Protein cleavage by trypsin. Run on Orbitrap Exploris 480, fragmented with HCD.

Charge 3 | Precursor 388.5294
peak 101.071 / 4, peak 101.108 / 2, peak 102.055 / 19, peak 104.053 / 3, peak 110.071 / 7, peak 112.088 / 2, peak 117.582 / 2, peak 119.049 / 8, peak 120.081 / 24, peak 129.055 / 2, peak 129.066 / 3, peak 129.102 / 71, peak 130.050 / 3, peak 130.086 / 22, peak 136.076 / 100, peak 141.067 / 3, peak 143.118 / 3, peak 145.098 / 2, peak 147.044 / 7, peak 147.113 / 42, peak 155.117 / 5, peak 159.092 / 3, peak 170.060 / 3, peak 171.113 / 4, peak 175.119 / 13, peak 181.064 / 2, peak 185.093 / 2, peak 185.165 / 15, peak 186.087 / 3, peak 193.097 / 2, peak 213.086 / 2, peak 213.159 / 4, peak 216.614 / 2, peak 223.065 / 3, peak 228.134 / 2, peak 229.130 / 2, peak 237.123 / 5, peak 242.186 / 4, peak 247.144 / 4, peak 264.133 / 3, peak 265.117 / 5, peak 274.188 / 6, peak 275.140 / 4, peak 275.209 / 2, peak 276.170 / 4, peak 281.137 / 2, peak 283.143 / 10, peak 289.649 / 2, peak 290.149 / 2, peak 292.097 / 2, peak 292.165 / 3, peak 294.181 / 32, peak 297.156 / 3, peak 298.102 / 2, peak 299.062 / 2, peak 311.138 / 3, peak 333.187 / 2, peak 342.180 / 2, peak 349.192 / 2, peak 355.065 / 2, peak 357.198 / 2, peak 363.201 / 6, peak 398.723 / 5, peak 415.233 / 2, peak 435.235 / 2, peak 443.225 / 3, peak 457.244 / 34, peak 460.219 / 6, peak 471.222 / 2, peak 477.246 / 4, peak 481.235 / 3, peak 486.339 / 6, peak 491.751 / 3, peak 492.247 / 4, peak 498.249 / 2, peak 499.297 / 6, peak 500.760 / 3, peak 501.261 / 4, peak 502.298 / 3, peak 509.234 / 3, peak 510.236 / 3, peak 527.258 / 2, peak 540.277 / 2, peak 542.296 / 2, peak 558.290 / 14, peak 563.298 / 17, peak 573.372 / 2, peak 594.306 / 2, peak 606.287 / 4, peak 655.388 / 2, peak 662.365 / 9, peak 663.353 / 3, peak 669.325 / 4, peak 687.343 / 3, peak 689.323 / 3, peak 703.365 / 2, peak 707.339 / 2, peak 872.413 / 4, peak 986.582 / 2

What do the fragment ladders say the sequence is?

Neutral precursor mass: 1162.566 Da, from m/z 388.5294 at charge 3+.

The y series is read from the C-terminus and starts from water plus a proton (19.018):
y1 147.113: +128.095 = K
y2 294.181: +147.068 = F
y3 457.244: +163.063 = Y
y4 558.290: +101.046 = T
y5 687.343: +129.053 = E
y7 872.413: +185.070 = a mass that would fit A + N, or G + Q
Delta (MH+ - last y): 291.16 = a mass that would fit K + Y

b ladder from the N-terminus, baseline proton = 1.007:
b2 292.165: +291.158 = a mass that would fit K + Y
b3 363.201: +71.036 = A
b4 477.246: +114.045 = N
b5 606.287: +129.041 = E
b6 707.339: +101.052 = T
Gap from the last b ion to MH+ - H2O: 438.22 = an open gap

These singly charged ions give only part of the sequence: <gap 291.158>ANETYFK.

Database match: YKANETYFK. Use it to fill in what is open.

291.158: YK, 291.158 by calculation
Its calculated mass is 1162.566 Da, and the precursor gives 1162.566.

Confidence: very high, 99%
Matched peaks: y1 +K 147.113, y2 +F 294.181, y3 +Y 457.244, y3++ 229.130, y4 +T 558.290, y5 +E 687.343, y7 +AN 872.413, y8++ +K 500.760, b2 +YK 292.165, b3 +A 363.201, b4 +N 477.246, b5 +E 606.287, b6 +T 707.339, b8++ +YF 509.234, y1-H2O 129.102, y1-NH3 130.086, y2-H2O 276.170, y4-H2O 540.277, y5-H2O 669.325, y8-H2O++ 491.751, y8-NH3++ 492.247, b2-NH3 275.140, b4-NH3 460.219, b6-H2O 689.323, AN internal 186.087, TY-CO internal 237.123, TY internal 265.117, YF-CO internal 283.143, YF internal 311.138, KANE internal 443.225, immonium K 101.108, immonium E 102.055, immonium F 120.081, immonium Y 136.076